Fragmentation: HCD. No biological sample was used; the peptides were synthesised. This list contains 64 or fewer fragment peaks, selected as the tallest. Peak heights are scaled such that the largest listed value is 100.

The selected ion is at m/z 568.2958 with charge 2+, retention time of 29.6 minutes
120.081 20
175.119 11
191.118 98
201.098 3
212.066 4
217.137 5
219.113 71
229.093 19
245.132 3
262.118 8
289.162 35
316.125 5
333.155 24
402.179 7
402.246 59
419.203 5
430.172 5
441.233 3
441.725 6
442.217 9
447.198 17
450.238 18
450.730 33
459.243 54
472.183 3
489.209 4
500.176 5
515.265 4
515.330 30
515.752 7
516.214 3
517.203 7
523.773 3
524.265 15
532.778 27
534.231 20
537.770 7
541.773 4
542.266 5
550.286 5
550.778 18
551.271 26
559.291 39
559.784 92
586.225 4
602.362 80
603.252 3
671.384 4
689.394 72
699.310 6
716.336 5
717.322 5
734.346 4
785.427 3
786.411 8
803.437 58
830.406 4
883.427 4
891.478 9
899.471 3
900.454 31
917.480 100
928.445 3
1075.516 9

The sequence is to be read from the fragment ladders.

Precursor m/z 568.2958, charge 2+, neutral mass 1134.577 Da.

y ladder as read from the C-terminus, with water plus a proton (19.018) as the base:
y1 175.119: +156.101 = R
y2 289.162: +114.043 = N
y3 402.246: +113.084 = L/I
y4 515.330: +113.084 = L/I
y5 602.362: +87.032 = S
y6 689.394: +87.032 = S
y7 803.437: +114.043 = N
y8 917.480: +114.043 = N
End of the y ladder to MH+: 218.10 = a gap that could be A + F

b ladder, starting at 1.007 for a proton, read from the N-terminus:
b2 219.113: +218.106 = a gap that could be A + F
b3 333.155: +114.042 = N
b4 447.198: +114.043 = N
b5 534.231: +87.033 = S
b7 734.346: +200.115 = a gap that could be L/I + S, or T + V
Final b -> MH+ less water: 383.23 = a gap that this step does not resolve

These steps get as far as <gap 218.106>NNSSLLNR, leaving the gaps open. L is written for L/I.

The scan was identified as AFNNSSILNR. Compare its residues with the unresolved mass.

AF weighs 218.106, for the gap of 218.106.
Peptide mass: 1134.578 Da (calculated).

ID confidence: 99%
Ions assigned: 917.480 [y8], 191.118 [a2], 559.784 [p-NH3(2+)], 602.362 [y5], 689.394 [y6], 219.113 [b2], 402.246 [y3], 803.437 [y7], 459.243 [y8(2+)], 559.291 [p-H2O(2+)], 289.162 [y2], 450.730 [y8-NH3(2+)], 900.454 [y8-NH3], 515.330 [y4], 532.778 [y9(2+)], 333.155 [b3], 534.231 [b5], 120.081 [Imm-F], 229.093 [int NN], 450.238 [y8-H2O(2+)], 447.198 [b4], 524.265 [y9-NH3(2+)], 175.119 [y1], 786.411 [y7-NH3], 262.118 [int FN], 517.203 [b5-NH3], 316.125 [b3-NH3], 419.203 [a4], 430.172 [b4-NH3], 716.336 [b7-H2O], 717.322 [b7-NH3], 671.384 [y6-H2O], 734.346 [b7], 830.406 [b8-NH3], 201.098 [int NN-CO], 516.214 [b5-H2O], 523.773 [y9-H2O(2+)], 603.252 [b6-H2O], 785.427 [y7-H2O], 899.471 [y8-H2O]